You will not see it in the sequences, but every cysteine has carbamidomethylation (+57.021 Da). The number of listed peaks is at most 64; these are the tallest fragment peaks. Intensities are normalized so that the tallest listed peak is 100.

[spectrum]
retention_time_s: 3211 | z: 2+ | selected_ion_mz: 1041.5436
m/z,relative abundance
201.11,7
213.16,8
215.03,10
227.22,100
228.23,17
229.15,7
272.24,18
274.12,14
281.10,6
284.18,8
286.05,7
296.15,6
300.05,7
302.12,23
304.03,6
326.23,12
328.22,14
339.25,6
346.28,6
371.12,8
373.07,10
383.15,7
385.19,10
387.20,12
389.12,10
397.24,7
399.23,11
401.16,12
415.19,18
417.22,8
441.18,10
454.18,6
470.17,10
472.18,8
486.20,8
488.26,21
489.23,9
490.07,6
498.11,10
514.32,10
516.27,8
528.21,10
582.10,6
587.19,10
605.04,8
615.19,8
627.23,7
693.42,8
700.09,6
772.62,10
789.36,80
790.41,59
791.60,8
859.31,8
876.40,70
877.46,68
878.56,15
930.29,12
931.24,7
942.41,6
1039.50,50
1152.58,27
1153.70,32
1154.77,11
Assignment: ILVN(deam)GESTDLYSPGFTLVR
Assignment confidence: confident, 98%
Other candidates: -
Monoisotopic mass: 2081.0681 Da
Explained intensity: 45%
Backbone bonds with an ion: 12 of 18
Order taken from the database: S7-D9, P13-F15, V18-R19
Peak labels:
m/z 227.22: b2
m/z 274.12: y2
m/z 326.23: b3
m/z 387.20: y3
m/z 441.18: b4
m/z 470.17: a5 or y4-H2O
m/z 488.26: y4
m/z 489.23: y4 isotope
m/z 498.11: b5
m/z 627.23: b6
m/z 789.36: y7
m/z 859.31: y8-NH3
m/z 876.40: y8
m/z 930.29: b9
m/z 931.24: b9 isotope
m/z 1039.50: y9
m/z 1152.58: y10

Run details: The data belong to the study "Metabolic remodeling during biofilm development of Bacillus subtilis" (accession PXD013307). This sample is of Bacillus subtilis subsp. subtilis NCIB 3610 = ATCC 6051 = DSM 10 origin. Time-resolved study of metabolic remodeling during pellicle biofilm development in Bacillus subtilis, combining metabolomics, transcriptomics and proteomics. Biofilm cells were sampled at time points from 8 to 32 hours of growth; these runs are proteomic analyses of late biofilm time points. Cell pellets lysed in 6 M guanidine HCl with heating, methanol precipitation, reduction/alkylation (TCEP/CAA) in urea, overnight trypsin digestion, Strata-X desalting; peptides analysed by nanoLC-MS/MS on Orbitrap instruments. Conditions of this sample: strain: NCIB 3610; material: pellicle biofilm cells; time: 28 h. Digest: trypsin. How were the ions fragmented? By HCD. Expect fragment mass errors of up to 0.5 m/z.